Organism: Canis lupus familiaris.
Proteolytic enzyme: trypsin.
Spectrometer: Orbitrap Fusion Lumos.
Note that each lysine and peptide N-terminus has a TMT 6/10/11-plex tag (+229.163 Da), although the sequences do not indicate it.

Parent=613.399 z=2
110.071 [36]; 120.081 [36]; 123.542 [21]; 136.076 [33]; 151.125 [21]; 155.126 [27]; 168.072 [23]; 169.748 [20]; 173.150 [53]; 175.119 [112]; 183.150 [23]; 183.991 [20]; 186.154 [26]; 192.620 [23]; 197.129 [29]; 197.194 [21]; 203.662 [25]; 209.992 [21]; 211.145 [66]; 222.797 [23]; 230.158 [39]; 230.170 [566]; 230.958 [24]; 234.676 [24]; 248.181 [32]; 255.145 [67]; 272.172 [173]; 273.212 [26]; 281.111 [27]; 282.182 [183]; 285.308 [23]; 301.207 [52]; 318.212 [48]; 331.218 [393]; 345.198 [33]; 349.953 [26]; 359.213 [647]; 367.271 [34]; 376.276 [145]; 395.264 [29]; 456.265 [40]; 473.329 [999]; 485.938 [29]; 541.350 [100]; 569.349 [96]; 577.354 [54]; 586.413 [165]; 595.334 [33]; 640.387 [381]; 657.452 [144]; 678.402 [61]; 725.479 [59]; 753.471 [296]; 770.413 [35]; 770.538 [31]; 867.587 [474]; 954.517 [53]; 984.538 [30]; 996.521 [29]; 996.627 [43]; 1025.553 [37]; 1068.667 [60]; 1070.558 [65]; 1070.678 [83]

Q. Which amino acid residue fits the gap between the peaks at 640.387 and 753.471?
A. The peaks are 113.084 apart, matching leucine or isoleucine (L/I) with residue mass 113.084.

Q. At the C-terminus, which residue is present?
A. K (lysine).

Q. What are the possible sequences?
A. EPLALPK
Confidence: 99%

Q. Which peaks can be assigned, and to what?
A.
int PL-CO 183.150
int PL 211.145
whole tag 230.170
int PLA 282.182
a1+ 331.218
b1+ 359.213
y1+ 376.276
int PLAL 395.264
b2+ 456.265
y2+ 473.329
a3+ 541.350
b3+ 569.349
y3+ 586.413
b4+ 640.387
y4+ 657.452
a5+ 725.479
b5+ 753.471
y5+ 770.538
y6+ 867.587

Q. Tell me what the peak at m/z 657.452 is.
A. The peak at m/z 657.452 comes from y4+, that is, the last 4 residues (ALPK), charge 1+.